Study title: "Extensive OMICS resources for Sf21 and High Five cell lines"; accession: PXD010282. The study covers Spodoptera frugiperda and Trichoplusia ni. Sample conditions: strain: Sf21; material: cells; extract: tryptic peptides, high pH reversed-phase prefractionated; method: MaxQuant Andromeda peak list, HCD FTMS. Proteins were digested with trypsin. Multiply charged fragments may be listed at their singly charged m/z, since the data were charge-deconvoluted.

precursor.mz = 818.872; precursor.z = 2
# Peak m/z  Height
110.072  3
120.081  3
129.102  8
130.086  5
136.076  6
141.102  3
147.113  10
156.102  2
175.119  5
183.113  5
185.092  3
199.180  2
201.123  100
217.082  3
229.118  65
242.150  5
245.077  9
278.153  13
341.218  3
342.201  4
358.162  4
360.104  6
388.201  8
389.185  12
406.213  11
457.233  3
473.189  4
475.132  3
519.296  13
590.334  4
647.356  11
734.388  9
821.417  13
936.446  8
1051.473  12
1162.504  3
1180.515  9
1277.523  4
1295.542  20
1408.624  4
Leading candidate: DIIDEDDSSGALQMK [0.75] / DIIDEDDSSAGLQMK [0.25]
The evidence is split between these peptides.
Observed mass: 1635.729 Da
Peak assignments, assuming the first:
m/z 129.102: y1-H2O
m/z 130.086: y1-NH3
m/z 147.113: y1
m/z 201.123: a2
m/z 217.082: int. DE-CO
m/z 229.118: b2
m/z 242.150: int. LQ
m/z 245.077: int. DE
m/z 278.153: y2
m/z 342.201: b3
m/z 358.162: int. IDE
m/z 360.104: int. DED
m/z 388.201: y3-H2O
m/z 389.185: y3-NH3
m/z 406.213: y3
m/z 457.233: b4
m/z 473.189: int. IDED
m/z 475.132: int. DEDD
m/z 519.296: y4
m/z 590.334: y5
m/z 647.356: y6
m/z 734.388: y7
m/z 821.417: y8
m/z 936.446: y9
m/z 1051.473: y10
m/z 1162.504: y11-H2O
m/z 1180.515: y11
m/z 1277.523: y12-H2O
m/z 1295.542: y12
m/z 1408.624: y13